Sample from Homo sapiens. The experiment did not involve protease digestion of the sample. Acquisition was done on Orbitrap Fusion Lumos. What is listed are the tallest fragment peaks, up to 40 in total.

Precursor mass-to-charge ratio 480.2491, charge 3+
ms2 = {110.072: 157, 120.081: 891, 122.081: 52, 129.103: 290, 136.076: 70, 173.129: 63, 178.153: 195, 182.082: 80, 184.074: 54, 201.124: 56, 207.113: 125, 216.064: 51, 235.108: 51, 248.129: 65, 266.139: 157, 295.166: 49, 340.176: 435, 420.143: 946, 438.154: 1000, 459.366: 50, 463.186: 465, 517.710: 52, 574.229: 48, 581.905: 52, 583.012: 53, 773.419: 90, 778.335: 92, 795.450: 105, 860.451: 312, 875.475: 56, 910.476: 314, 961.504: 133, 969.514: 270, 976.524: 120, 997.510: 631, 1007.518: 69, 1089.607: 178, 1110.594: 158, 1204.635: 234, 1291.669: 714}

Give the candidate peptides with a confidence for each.
FSDLTSRTVHLY
Certainty: 99%

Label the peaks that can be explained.
immonium H at 110.07; immonium F at 120.08; immonium Y at 136.08; y1 at 182.08; a2 at 207.11; b2 at 235.11; y2 at 295.17; y7 at 875.48; y8 at 976.52; b9 at 1007.52; y9 at 1089.61; y10 at 1204.64; y11 at 1291.67

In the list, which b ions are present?
b2 and b9.

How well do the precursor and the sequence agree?
Calculation gives m/z 480.2490, hence an error of +0.2 ppm.